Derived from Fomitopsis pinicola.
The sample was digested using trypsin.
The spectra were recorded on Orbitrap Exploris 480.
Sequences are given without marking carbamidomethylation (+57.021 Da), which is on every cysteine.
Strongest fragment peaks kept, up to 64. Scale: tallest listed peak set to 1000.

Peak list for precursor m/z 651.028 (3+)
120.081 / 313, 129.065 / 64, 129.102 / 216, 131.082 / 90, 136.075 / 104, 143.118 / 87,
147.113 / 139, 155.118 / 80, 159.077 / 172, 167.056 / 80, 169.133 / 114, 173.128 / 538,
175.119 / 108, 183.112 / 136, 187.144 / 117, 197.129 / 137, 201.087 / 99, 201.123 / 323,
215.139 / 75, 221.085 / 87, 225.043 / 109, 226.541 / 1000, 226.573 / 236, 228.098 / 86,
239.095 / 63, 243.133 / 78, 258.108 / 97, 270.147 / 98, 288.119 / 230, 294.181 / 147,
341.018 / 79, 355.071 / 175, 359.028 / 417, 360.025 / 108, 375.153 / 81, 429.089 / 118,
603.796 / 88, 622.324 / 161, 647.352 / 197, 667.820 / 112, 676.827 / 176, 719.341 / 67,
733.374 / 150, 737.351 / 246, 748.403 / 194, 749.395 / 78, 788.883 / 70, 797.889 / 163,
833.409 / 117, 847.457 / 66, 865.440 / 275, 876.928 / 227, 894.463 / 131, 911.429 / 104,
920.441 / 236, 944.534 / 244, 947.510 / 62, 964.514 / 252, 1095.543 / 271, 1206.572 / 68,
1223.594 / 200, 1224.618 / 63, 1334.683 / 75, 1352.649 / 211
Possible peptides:
1. GLADKVYFLPVTPEFVR, 0.90
Mods: none
Intensity explained: 14%
Bond coverage: 7 of 16
Observed mass: 1950.062 Da
Peaks accounted for:
ion	m/z
immonium F	120.081
y8	944.534
y5	647.352
y6	748.403
b8	894.463
y1	175.119
immonium Y	136.075
a2	143.118
y7	847.457
y16 2+	947.510
Likely interfering peptide: LSSAEIEQMVKDAEQFK, 3+, precursor 651.66. Ions: y1 147.113, b2 201.123, y2 294.181, y5 622.324, y6 737.351, y7 865.440, y8 964.514, y11 1352.649